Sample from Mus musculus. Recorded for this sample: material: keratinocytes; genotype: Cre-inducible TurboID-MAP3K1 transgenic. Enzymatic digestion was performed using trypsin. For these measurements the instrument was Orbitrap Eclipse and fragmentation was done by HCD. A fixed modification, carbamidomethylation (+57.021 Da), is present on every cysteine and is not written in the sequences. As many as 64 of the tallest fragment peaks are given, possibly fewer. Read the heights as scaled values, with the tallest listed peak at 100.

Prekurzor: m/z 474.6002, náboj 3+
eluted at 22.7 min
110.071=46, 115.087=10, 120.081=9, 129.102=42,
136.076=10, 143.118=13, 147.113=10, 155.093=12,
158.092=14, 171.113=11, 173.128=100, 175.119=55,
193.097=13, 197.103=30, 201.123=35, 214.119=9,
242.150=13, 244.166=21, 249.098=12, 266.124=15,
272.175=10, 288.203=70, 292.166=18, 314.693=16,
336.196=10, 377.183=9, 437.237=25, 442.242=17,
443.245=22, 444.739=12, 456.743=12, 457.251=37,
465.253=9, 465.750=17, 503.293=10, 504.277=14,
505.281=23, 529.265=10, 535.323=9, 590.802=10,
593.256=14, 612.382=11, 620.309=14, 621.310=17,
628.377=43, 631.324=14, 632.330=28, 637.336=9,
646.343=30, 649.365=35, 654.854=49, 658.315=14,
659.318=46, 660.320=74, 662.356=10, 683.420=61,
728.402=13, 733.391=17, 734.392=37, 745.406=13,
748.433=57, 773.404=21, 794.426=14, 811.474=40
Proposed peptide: LPREPSNPDRLK [probable]
Formula: C61H104N20O19
Monoisotopic mass: 1420.7787 Da
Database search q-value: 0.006
From protein: Eukaryotic translation initiation factor 4B (Eif4b, Q8BGD9)
Location: 126-137
Organism: Mus musculus
Precursor neutral mass: 1420.779 Da
Residues the ladder does not order: P2-N7, P8-L11
Identified fragments:
  129.102 y1-H2O
  147.113 y1
  175.119 b3-H2O++
  314.693 y5++
  437.237 b8-H2O++
  628.377 y5
  646.343 y11-NH3++
  654.854 y11++
  662.356 b6-H2O